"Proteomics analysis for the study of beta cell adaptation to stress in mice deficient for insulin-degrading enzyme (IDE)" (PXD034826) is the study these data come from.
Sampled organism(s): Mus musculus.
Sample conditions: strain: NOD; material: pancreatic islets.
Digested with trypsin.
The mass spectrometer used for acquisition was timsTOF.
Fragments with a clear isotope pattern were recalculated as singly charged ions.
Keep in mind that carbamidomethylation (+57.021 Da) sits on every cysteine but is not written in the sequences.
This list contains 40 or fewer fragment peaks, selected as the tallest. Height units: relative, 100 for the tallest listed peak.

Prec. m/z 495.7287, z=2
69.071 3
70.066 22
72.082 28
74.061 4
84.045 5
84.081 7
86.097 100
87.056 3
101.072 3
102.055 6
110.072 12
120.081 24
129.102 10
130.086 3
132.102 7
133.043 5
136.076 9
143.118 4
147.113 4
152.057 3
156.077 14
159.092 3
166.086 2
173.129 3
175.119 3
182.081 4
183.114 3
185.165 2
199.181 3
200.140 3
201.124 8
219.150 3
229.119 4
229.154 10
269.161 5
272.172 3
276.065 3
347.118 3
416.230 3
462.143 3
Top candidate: no reliable match
Precursor neutral mass: 989.443 Da